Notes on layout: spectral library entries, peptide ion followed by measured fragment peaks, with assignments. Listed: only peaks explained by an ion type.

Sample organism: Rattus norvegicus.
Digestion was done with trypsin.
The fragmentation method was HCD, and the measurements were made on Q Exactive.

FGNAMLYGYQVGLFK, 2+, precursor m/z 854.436
147.113 17 y1
158.093 8 internal NA-CO
172.072 9 internal GN
186.088 11 internal NA
205.097 16 b2
243.109 26 internal GNA
294.181 26 y2
319.140 59 b3
349.150 13 internal GYQ
362.181 21 a4
390.176 34 b4
407.267 8 y3
504.189 14 b5-NH3
563.356 34 y5
617.279 11 b6-NH3
674.392 10 y6-NH3
691.415 11 y6
911.498 74 y8
1074.560 100 y9
1187.645 52 y10
1318.686 29 y11
1389.721 8 y12
Reliability: firm, 99%

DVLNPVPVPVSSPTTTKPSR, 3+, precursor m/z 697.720
169.133 41 internal PV-CO
175.119 5 y1
187.108 31 a2
197.128 32 internal PV
200.140 2 internal LN-CO
212.102 5 internal NP
215.102 34 b2
228.134 14 internal LN
284.160 4 internal PVS
294.181 9 internal PVP
311.171 10 internal NPV
325.187 4 internal LNP
328.185 12 b3
359.204 8 y3
371.192 3 internal PVSS
393.250 8 internal PVPV
442.227 6 b4
487.766 3 y9++
531.284 8 y10++
620.339 5 b6-H2O
621.327 4 b6-NH3
629.343 100 y12++
678.877 4 y13++
679.377 5 y13++ M+1
689.391 4 y6
727.402 32 y14++
776.937 4 y15++
825.470 7 y16++
887.493 20 y8
974.532 9 y9
1061.558 25 y10
1160.625 5 y11
1257.680 57 y12
1356.740 2 y13
1453.798 26 y14
Reliability: firm, 99%

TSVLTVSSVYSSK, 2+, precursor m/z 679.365
147.112 49 y1
171.076 25 b2-H2O
189.087 37 b2
234.145 12 y2
270.144 79 b3-H2O
288.155 44 b3
321.176 15 y3
484.237 40 y4
757.371 72 y7
856.441 57 y8
957.484 100 y9
1070.572 60 y10
Reliability: firm, 99%

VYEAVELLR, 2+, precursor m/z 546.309
143.118 4 internal AV-CO
171.113 4 internal AV
175.119 17 y1
199.180 7 internal LL-CO
201.123 6 internal VE-CO
215.138 5 internal EL-CO
227.175 7 internal LL
229.117 4 internal VE
235.144 63 a2
243.134 5 internal EL
263.139 22 b2
265.118 8 internal YE-CO
271.176 3 y2-NH3
288.201 5 y2
293.113 11 internal YE
300.155 4 internal EAV
364.149 5 internal YEA
392.183 5 b3
401.286 13 y3
429.199 4 internal EAVE
530.329 20 y4
629.397 23 y5
700.434 56 y6
811.469 11 y7-H2O
829.477 100 y7
992.539 25 y8
Reliability: firm, 99%

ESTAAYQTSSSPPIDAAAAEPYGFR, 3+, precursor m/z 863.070
143.081 5 internal AA
175.118 8 y1
187.071 5 internal DA
258.109 5 internal DAA
292.128 7 internal YQ
300.118 10 b3-H2O
308.196 9 internal PPI
326.171 10 internal PID
329.144 4 internal DAAA
343.161 5 internal AAAE
371.155 17 b4-H2O
379.208 6 y3
389.168 4 b4
423.223 48 internal PPID
442.192 22 b5-H2O
460.202 11 b5
494.263 11 internal PPIDA
542.271 4 y4
565.301 8 internal PPIDAA
605.255 11 b6-H2O
622.296 12 y5-NH3
639.323 100 y5
733.311 5 b7-H2O
737.869 38 y14++
750.356 6 y6-H2O
768.366 41 y6
834.359 6 b8-H2O
839.403 66 y7
852.374 6 b8
910.440 63 y8
921.395 3 b9-H2O
981.475 37 y9
1052.515 18 y10
1095.455 10 b11-H2O
1113.466 4 b11
1167.541 28 y11
1280.628 5 y12
1377.681 15 y13
1474.742 8 y14
Reliability: firm, 99%